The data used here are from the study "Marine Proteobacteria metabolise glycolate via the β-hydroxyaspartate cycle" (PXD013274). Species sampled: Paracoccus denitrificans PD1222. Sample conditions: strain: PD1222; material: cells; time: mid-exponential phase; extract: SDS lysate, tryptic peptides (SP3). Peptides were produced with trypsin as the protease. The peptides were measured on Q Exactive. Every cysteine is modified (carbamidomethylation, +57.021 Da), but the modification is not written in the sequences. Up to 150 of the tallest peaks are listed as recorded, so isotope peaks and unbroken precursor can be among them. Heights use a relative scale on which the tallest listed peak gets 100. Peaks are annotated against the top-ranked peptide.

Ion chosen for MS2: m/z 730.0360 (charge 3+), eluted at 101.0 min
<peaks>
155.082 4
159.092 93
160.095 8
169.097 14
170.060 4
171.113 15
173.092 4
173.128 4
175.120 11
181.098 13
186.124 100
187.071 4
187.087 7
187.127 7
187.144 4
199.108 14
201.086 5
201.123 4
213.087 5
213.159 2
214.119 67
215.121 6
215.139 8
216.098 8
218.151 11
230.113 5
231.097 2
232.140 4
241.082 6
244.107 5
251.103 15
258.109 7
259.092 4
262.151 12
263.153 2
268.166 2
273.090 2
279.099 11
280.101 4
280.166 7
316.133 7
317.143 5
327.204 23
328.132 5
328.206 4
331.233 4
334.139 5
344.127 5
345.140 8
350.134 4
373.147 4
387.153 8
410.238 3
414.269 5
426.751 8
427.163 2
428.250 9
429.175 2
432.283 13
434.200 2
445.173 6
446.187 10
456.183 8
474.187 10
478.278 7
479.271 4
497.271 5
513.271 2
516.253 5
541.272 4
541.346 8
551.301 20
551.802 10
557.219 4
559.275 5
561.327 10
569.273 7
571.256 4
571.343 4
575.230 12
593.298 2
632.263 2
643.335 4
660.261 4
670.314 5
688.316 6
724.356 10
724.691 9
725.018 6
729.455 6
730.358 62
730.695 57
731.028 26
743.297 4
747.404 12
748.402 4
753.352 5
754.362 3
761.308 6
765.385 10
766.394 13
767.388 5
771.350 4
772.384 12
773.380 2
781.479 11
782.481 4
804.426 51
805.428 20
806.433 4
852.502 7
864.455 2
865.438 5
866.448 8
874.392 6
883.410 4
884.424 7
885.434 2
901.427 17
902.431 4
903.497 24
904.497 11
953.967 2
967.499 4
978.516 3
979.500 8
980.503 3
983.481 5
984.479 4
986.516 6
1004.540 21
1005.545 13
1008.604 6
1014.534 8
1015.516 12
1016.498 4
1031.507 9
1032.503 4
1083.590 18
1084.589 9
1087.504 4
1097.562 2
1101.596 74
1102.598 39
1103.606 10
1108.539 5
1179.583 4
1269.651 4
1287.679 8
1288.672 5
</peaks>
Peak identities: {"218.151": "y2", "331.233": "y3", "432.283": "y4", "561.327": "y5", "747.404": "y6", "804.426": "y7", "903.497": "y8", "1004.540": "y9", "1101.596": "y10", "551.301": "y10^2", "1287.679": "y11", "214.119": "b2", "327.204": "b3", "428.250": "b4", "643.335": "b6", "772.384": "b7", "901.427": "b8", "1087.504": "b9", "201.123": "y2-NH3", "414.269": "y4-H2O", "1083.590": "y10-H2O", "1269.651": "y11-H2O", "410.238": "b4-H2O", "497.271": "b5-H2O", "883.410": "b8-H2O", "186.124": "a2", "724.356": "precursor-NH3^3", "171.113": "internal PT-CO", "181.098": "internal PT-H2O", "187.144": "internal IT-CO", "199.108": "internal PT", "213.087": "internal ET-H2O", "213.159": "internal VI", "215.139": "internal IT", "216.098": "internal SQ", "230.113": "internal QE-CO", "231.097": "internal ET", "241.082": "internal EE-H2O", "244.107": "internal GW", "258.109": "internal QE", "259.092": "internal EE", "317.143": "internal TSQ", "345.140": "internal SQE", "387.153": "internal QEE", "427.163": "internal EEW-H2O", "445.173": "internal EEW", "446.187": "internal TSQE", "474.187": "internal SQEE", "159.092": "Imm-W", "160.095": "Imm-W iso1", "187.127": "a2 iso1", "215.121": "b2 iso1", "328.206": "b3 iso1", "551.802": "y10^2 iso1", "724.691": "precursor-NH3^3 iso1", "748.402": "y6 iso1", "773.380": "b7 iso1", "805.428": "y7 iso1", "806.433": "y7 iso2", "902.431": "b8 iso1", "904.497": "y8 iso1", "1005.545": "y9 iso1", "1084.589": "y10-H2O iso1", "1102.598": "y10 iso1", "1103.606": "y10 iso2", "1288.672": "y11 iso1"}
Putative peptide: NVITSQEEWPTVGWETIAK
Match probability: 99%
Next best: none
Modifications: none; Molecular formula: C99H150N24O32; Precursor error: +0.6 ppm; Intensity explained: 61%; Bond coverage: 15 of 18; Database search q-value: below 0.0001; Organism: Paracoccus denitrificans; Neutral mass: 2187.086 Da